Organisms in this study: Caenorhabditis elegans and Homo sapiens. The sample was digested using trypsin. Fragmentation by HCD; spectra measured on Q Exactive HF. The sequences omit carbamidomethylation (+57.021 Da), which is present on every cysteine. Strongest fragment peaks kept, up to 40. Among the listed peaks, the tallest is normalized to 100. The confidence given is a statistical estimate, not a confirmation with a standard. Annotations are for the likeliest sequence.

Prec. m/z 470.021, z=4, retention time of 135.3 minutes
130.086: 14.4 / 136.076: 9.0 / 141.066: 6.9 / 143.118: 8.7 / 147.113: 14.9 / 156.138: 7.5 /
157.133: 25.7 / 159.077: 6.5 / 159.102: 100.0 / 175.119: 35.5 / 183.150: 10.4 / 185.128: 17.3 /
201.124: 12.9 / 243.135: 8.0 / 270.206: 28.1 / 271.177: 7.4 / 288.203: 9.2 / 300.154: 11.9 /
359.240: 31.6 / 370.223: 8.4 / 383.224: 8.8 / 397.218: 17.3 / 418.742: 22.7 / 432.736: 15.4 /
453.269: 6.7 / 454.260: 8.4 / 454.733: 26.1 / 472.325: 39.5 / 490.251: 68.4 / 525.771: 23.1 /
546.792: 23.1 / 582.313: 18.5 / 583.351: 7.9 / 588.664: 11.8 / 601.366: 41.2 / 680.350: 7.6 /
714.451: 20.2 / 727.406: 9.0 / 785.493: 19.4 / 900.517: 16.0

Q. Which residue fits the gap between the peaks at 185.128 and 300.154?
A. Spacing 115.026 -> aspartate (D), residue mass 115.027.

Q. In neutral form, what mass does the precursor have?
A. Taking the proton mass 1.00728 off the m/z and then multiplying by 4 gives 1876.055 Da.

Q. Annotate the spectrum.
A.
| m/z | ion |
|---|---|
| 175.119 | y1 +R |
| 288.203 | y2 +I |
| 359.240 | y3 +A |
| 472.325 | y4 +I |
| 601.366 | y5 +E |
| 714.451 | y6 +L |
| 785.493 | y7 +A |
| 900.517 | y8 +D |
| 588.664 | y16+++ |
| 185.128 | b2 +LA |
| 300.154 | b3 +D |
| 370.223 | b7++ |
| 546.792 | b10++ +THD |
| 582.313 | b11++ +A |
| 271.177 | y2-NH3 |
| 583.351 | y5-H2O |
| 157.133 | a2 |
| 141.066 | GT-H2O internal |
| 159.077 | GT internal |
| 243.135 | LE internal |

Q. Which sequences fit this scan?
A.
* LADLLRGTHDALEIAIR 99%

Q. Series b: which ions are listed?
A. b2, b3, b7, b10 and b11.